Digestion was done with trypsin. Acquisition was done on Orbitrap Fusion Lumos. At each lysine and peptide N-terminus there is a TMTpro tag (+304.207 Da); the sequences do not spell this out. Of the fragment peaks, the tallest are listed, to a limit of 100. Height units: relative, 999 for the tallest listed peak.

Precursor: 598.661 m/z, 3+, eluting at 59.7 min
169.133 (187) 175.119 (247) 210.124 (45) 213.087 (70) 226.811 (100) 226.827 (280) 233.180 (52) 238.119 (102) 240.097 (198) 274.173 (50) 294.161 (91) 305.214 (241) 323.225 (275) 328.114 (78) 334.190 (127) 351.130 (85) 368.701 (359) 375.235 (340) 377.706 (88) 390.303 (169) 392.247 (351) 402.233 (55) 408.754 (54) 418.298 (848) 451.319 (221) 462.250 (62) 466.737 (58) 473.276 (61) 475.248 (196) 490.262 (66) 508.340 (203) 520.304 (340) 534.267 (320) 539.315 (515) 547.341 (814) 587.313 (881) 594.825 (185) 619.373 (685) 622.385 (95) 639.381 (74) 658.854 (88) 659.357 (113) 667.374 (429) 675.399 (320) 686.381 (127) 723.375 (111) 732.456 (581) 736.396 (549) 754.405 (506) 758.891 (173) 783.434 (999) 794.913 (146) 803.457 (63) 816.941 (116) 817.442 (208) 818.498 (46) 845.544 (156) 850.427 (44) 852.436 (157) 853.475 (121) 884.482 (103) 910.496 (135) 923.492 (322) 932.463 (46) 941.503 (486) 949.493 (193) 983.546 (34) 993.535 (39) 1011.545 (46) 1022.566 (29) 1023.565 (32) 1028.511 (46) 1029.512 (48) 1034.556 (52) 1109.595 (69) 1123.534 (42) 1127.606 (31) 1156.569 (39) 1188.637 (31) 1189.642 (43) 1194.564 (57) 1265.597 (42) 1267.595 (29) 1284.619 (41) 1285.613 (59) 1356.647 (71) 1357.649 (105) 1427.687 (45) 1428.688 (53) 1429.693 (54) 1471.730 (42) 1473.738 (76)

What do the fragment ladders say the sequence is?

The precursor appears at m/z 598.661 with charge 3+; its neutral mass is 1792.961 Da.

y ladder (C-terminus first), start = water + proton (19.018):
y1 175.119: +156.101 = R
y3 375.235: +200.116 = a gap (could be L/I + S, or T + V, in either order)
y4 490.262: +115.027 = D
y5 587.313: +97.051 = P
y6 686.381: +99.068 = V
y7 783.434: +97.053 = P
y8 884.482: +101.048 = T
y9 941.503: +57.021 = G
y11 1127.606: +186.103 = a gap (could be S + V, in either order)
The last y ion falls 666.36 short of MH+, which corresponds to an unresolved gap

The b ions, taken from the N-terminus, build up from a proton (1.007):
b1 392.247: +391.240 = S with the terminal +304.21
b2 539.315: +147.068 = F
b3 667.374: +128.059 = Q
b4 754.405: +87.031 = S
b5 853.475: +99.070 = V
b6 910.496: +57.021 = G
b7 1011.545: +101.049 = T

These singly charged ions give only part of the sequence: SFQSVGTPVPD(200.116 Da)R.

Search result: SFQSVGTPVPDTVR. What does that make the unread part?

200.116 Da is TV, whose residues add up to 200.116.
Total: 1792.964 Da calculated, 1792.961 Da from the precursor.

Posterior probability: 99%
Marked peaks: 175.119 is y(1) | 294.161 is y(5)(2+) | 305.214 is cleaved tag | 375.235 is y(3) | 392.247 is b(1) | 462.250 is y(9)-H2O(2+) | 490.262 is y(4) | 539.315 is b(2) | 587.313 is y(5) | 639.381 is a(3) | 667.374 is b(3) | 686.381 is y(6) | 736.396 is b(4)-H2O | 754.405 is b(4) | 783.434 is y(7) | 853.475 is b(5) | 884.482 is y(8) | 910.496 is b(6) | 923.492 is y(9)-H2O | 941.503 is y(9) | 983.546 is a(7) | 993.535 is b(7)-H2O | 1011.545 is b(7) | 1022.566 is y(10)-H2O | 1023.565 is y(10)-H2O+i | 1109.595 is y(11)-H2O | 1127.606 is y(11)
Likely co-fragmented peptide: SQVLLPDDNGK, charge 3, m/z 598.68; its peaks: 451.319 is y(1) | 508.340 is y(2) | 520.304 is b(2) | 619.373 is b(3) | 622.385 is y(3) | 732.456 is b(4) | 845.544 is b(5) | 852.436 is y(5) | 949.493 is y(6)